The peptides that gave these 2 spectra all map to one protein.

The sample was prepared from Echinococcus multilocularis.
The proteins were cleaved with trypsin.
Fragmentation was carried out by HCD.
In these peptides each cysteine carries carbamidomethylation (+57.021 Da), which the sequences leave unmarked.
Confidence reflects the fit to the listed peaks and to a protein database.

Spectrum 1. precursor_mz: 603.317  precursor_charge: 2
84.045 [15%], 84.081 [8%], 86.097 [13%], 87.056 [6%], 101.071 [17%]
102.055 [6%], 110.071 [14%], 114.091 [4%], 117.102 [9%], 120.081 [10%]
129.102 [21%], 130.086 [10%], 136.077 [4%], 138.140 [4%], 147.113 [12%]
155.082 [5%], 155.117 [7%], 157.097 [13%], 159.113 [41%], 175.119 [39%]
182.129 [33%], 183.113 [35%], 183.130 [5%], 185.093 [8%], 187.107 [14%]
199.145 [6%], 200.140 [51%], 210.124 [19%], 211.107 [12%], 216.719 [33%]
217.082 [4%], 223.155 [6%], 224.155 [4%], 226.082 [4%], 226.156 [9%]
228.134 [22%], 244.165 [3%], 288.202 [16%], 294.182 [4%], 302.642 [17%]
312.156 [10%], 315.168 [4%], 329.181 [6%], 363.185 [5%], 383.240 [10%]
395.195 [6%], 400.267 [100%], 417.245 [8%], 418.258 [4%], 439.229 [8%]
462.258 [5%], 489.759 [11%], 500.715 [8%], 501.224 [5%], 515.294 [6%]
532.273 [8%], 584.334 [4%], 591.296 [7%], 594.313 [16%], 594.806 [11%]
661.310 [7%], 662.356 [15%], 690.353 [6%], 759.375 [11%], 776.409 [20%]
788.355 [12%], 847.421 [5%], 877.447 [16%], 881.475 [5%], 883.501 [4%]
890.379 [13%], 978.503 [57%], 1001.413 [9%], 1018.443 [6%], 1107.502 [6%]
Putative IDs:
* QVTTNFDPKR (prob. 0.99)
Ion assignments:
- 175.12: y1
- 400.27: y3
- 515.29: y4
- 662.36: y5
- 776.41: y6
- 877.45: y7
- 439.23: y7²⁺
- 978.50: y8
- 489.76: y8²⁺
- 228.13: b2
- 329.18: b3
- 383.24: y3-NH3
- 759.38: y6-NH3
- 210.12: b2-H2O
- 211.11: b2-NH3
- 312.16: b3-NH3
- 788.36: b7-H2O
- 101.07: a1
- 200.14: a2
- 594.31: precursor-H2O²⁺
- 594.81: precursor-NH3²⁺
- 226.16: internal PK
- 84.05: imm(Q-NH3)
- 84.08: imm(K-NH3)
- 87.06: imm(N)
- 120.08: imm(F)

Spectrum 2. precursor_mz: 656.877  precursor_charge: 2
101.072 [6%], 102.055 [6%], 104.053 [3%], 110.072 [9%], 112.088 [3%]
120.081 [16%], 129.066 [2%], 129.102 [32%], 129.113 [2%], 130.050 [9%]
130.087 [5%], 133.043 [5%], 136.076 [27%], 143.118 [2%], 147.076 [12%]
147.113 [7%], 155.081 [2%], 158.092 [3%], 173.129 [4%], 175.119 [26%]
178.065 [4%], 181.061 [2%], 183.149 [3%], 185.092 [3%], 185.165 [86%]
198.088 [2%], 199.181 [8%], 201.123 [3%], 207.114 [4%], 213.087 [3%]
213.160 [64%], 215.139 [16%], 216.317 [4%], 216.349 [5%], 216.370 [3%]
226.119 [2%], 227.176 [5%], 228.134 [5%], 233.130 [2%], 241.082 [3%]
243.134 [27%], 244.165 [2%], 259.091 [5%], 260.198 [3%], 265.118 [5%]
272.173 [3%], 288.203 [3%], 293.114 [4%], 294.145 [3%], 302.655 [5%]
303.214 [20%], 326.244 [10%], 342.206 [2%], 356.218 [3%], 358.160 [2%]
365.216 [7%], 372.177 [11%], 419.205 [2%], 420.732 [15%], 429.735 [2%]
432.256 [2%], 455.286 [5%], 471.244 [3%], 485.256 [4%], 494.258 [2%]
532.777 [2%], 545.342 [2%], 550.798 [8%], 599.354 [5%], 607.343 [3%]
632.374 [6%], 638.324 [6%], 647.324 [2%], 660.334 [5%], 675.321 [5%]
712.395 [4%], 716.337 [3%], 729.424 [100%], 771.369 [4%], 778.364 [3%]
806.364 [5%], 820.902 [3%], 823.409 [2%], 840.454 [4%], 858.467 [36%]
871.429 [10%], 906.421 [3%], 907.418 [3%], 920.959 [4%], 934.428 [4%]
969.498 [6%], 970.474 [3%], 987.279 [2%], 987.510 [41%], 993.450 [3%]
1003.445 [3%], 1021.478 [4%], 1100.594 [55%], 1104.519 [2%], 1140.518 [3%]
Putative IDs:
* VILEEPSLEKR (prob. 0.99)
Ion assignments:
- 175.12: y1
- 303.21: y2
- 432.26: y3
- 545.34: y4
- 632.37: y5
- 729.42: y6
- 365.22: y6²⁺
- 858.47: y7
- 429.74: y7²⁺
- 987.51: y8
- 494.26: y8²⁺
- 1100.59: y9
- 550.80: y9²⁺
- 607.34: y10²⁺
- 213.16: b2
- 326.24: b3
- 455.29: b4
- 158.09: y1-NH3
- 712.40: y6-NH3
- 840.45: y7-H2O
- 420.73: y7-H2O²⁺
- 969.50: y8-H2O
- 970.47: y8-NH3
- 485.26: y8-H2O²⁺
- 185.17: a2
- 173.13: internal SL-CO
- 185.09: internal PS
- 199.18: internal IL-CO
- 201.12: internal SL
- 215.14: internal LE-CO
- 227.18: internal IL
- 241.08: internal EE-H2O
- 243.13: internal LE
- 259.09: internal EE
- 356.22: internal ILE
- 372.18: internal LEE
- 102.06: imm(E)
- 112.09: imm(R-NH3)
- 129.11: imm(R)

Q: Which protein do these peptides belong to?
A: Fimbrin (EmuJ_000786800, A0A068Y664).

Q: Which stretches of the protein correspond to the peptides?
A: VILEEPSLEKR (314-324), QVTTNFDPKR (433-442).

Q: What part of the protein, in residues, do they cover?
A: 3%, that is 21 of 618 residues.